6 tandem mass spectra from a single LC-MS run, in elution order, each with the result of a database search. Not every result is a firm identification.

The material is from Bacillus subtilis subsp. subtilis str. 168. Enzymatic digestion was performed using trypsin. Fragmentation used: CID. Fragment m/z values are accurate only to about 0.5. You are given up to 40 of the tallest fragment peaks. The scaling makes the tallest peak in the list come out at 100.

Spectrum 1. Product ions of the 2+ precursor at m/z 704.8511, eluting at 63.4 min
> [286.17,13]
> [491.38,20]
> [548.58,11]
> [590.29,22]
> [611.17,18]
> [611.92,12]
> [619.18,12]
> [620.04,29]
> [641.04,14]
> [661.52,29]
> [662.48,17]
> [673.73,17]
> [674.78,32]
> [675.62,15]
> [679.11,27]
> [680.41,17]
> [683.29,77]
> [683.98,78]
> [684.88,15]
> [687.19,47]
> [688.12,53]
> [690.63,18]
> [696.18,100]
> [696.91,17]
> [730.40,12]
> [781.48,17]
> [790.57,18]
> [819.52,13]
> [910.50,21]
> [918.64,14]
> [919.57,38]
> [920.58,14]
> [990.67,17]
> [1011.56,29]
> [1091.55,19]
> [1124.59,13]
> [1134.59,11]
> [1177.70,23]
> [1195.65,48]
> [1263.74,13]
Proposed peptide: VAFTAEEAVE[+57.0215]SAK - uncertain or VAFTAEEAVESAK[+57.0215] - outside chance
The fragments leave the site open.
Assigned peaks for the first candidate:
prec-H2O 2+	696.18
y8	919.57
y11 2+	620.04
y6	661.52
y5	590.29
y4	491.38
y10	1091.55
y7	790.57
y9	990.67
y6 isotope	662.48
y8 isotope	920.58
b9	918.64
b8	819.52
b7-H2O	730.40

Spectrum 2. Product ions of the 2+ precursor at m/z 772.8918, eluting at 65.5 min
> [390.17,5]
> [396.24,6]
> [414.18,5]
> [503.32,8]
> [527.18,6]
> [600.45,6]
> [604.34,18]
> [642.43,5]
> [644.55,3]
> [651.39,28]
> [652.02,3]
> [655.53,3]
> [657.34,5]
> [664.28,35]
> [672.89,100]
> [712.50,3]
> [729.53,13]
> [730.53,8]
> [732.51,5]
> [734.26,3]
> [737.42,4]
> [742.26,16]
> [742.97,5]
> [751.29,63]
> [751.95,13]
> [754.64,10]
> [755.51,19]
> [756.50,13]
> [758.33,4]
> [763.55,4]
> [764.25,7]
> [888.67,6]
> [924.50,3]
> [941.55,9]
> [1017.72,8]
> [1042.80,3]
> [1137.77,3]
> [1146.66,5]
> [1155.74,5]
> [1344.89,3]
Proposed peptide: AEPTEELK[+43.0058]TLNEK - probable
Precursor error: -2.5 ppm
From protein: Putative phosphoesterase YjcG (yjcG, O31629)
Protein's organism: Bacillus subtilis
Assigned peaks:
y11 2+	672.89
y11-H2O 2+	664.28
y5	604.34
b8	941.55
y4	503.32
y8	1017.72
y7	888.67
y3	390.17
b10	1155.74
b6	657.34
y9	1146.66
y12 2+	737.42
b10-H2O	1137.77
b8-NH3	924.50
y11	1344.89
b9	1042.80

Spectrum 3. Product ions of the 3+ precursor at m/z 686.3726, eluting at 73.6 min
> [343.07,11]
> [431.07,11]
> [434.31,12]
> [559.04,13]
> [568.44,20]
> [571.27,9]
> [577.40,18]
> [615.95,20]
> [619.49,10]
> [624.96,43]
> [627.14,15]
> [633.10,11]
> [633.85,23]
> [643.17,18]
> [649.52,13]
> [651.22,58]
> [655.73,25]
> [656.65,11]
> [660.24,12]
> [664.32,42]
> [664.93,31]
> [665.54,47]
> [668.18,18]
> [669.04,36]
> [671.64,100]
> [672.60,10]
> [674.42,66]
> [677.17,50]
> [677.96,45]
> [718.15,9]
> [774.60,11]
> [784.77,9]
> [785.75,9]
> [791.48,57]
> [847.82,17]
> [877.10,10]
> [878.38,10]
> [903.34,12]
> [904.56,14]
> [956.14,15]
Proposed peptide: MIHLAPNTSSTIVSK[+43.0058]SISK - outside chance
Assigned peaks:
b13-H2O 2+ or y6-H2O	674.42
y7	791.48
b12-H2O 2+	624.96
b12 2+	633.85
b11-H2O 2+	568.44
b11 2+	577.40
b18 2+	956.14
y8	904.56
y4	434.31
b8	878.38
b16 3+	571.27

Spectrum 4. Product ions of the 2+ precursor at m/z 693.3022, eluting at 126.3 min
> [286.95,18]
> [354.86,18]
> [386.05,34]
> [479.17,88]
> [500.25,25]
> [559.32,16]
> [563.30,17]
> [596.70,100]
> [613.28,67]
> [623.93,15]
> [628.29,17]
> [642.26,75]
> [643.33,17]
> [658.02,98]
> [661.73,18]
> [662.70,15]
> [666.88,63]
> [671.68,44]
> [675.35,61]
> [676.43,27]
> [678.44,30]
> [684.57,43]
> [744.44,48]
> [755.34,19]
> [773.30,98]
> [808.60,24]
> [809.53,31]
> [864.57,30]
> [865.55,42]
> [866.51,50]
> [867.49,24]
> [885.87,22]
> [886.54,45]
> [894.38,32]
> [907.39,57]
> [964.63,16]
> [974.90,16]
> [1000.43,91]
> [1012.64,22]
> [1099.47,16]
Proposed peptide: [+43.0058]-GWVNIMYGC[+57.0215]DK - probable
Precursor error: -0.4 ppm
From protein: tRNA-2-methylthio-N(6)-dimethylallyladenosine synthase (miaB, O31778)
Protein's organism: Bacillus subtilis
Assigned peaks:
y6	773.30
y8	1000.43
y4	479.17
y5	642.26
b5	613.28
b7	907.39
b6	744.44
y7	886.54
prec-H2O 2+	684.57
b3	386.05
b4	500.25
y6-H2O	755.34
y9	1099.47

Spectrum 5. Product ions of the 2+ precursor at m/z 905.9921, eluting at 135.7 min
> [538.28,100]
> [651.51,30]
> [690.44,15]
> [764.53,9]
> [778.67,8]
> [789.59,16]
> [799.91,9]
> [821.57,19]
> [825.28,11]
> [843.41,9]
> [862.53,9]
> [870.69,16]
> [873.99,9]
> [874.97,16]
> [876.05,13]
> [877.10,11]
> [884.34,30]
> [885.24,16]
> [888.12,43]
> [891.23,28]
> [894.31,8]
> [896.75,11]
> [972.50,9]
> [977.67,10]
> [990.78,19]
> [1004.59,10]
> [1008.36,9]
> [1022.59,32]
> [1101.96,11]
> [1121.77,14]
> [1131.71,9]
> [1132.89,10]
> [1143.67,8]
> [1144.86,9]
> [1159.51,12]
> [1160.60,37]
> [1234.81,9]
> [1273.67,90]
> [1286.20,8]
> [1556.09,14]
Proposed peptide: [+57.0215]-VVTGYLVNSGLLPYMK - favoured
Assigned peaks:
y4	538.28
b12	1273.67
b11	1160.60
y9	1022.59
y5	651.51
b9	990.78
y7	821.57
b7	789.59
b6	690.44
y10	1121.77
y14	1556.09
y9-H2O	1004.59
y6	764.53
b9-H2O	972.50
y11	1234.81
b11-NH3	1143.67
y14 2+	778.67

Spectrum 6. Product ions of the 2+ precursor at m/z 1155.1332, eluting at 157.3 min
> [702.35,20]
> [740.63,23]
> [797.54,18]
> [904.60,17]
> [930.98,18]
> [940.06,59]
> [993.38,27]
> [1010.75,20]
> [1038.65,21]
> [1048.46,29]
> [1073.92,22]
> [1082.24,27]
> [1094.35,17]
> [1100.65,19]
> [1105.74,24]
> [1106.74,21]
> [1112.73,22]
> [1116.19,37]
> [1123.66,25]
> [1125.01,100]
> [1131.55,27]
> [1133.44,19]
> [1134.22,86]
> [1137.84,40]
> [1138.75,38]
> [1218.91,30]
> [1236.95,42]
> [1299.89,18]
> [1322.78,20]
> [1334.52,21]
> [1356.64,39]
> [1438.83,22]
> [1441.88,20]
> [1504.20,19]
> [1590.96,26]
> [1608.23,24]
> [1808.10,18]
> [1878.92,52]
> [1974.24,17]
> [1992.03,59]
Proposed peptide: ITLSPEGAQLLLEEIQAALK[+43.0058]E - outside chance
Assigned peaks:
b12	1236.95
b12-H2O	1218.91
y19 2+	1048.46
b15-NH3	1590.96
b11	1123.66
b15	1608.23
b11-H2O	1105.74
y9	1073.92
b11-H2O isotope	1106.74
y6	702.35
b10	1010.75
y7-H2O or y14-H2O 2+	797.54
y11	1299.89
b19-NH3	1974.24